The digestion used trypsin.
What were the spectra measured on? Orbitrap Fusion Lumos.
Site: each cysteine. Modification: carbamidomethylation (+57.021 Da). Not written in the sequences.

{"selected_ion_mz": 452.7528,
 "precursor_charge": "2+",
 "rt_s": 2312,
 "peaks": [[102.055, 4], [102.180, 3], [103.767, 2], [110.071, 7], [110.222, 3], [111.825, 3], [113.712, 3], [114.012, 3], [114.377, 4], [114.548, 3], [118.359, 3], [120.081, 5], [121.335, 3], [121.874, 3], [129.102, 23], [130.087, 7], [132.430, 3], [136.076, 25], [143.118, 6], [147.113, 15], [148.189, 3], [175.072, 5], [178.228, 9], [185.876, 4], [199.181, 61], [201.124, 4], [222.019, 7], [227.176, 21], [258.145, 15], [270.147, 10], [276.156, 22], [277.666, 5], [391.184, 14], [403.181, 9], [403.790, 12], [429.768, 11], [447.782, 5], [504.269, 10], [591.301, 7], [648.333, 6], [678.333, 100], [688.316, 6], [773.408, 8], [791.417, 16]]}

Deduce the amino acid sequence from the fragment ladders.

For precursor m/z 452.7528 and charge 2+: neutral mass 903.491 Da.

y fragments, read from the C-terminus, starting with one water and one proton (19.018):
y1 147.113: +128.095 = K
y2 276.156: +129.043 = E
y3 391.184: +115.028 = D
y4 504.269: +113.085 = L/I
y5 591.301: +87.032 = S
y6 678.333: +87.032 = S
y7 791.417: +113.084 = L/I
Between the last y ion and the whole peptide (MH+): 113.08 = L/I

So the match is ILSSLDEK, and its mass works out to 903.491 Da. Caveat: nothing in these steps tells L from I.

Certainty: 0.99
Interpreted peaks: 102.055 = imm(E) | 129.102 = y1-H2O | 130.087 = y1-NH3 | 147.113 = y1 | 175.072 = internal SS | 199.181 = a2 | 201.124 = internal LS | 227.176 = b2 | 258.145 = y2-H2O | 276.156 = y2 | 391.184 = y3 | 403.181 = internal SSLD | 504.269 = y4 | 591.301 = y5 | 678.333 = y6 | 773.408 = y7-H2O | 791.417 = y7